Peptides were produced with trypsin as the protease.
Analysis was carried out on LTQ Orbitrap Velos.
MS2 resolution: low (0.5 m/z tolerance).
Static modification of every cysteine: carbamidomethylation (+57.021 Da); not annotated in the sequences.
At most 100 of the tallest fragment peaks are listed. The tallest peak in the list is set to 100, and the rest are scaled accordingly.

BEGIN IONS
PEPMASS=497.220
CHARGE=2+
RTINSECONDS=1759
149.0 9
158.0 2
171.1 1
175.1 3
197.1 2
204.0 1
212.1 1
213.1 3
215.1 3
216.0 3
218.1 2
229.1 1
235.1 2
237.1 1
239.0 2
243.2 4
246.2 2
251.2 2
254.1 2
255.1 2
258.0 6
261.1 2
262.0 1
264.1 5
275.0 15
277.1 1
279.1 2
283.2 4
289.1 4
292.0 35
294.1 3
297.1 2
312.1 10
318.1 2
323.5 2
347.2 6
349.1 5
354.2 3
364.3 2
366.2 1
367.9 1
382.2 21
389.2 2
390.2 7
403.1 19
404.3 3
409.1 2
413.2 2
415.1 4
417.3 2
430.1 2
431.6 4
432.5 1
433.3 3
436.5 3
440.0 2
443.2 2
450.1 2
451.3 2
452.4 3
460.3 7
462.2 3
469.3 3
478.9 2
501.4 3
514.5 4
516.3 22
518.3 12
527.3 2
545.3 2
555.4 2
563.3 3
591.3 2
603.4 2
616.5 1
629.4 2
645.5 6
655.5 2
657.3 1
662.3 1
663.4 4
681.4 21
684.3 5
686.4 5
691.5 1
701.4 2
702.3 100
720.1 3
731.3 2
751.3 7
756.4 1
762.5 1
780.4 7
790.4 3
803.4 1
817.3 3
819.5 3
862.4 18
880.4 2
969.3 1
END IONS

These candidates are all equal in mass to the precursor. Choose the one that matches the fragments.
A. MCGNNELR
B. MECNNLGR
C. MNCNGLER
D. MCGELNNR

D; MCGELNNR. Matching b and y ions: 10 for A, 6 for B, 7 for C and 13 for D.

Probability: 0.99
Peak labels: [(175.1, "y1+"), (264.1, "a2+"), (275.0, "b2-NH3+"), (289.1, "y2+"), (292.0, "b2+"), (349.1, "b3+"), (403.1, "y3+"), (404.3, "y3+ 13C"), (431.6, "y7++"), (516.3, "y4+"), (591.3, "b5+"), (684.3, "y6-H2O+"), (702.3, "y6+"), (862.4, "y7+")]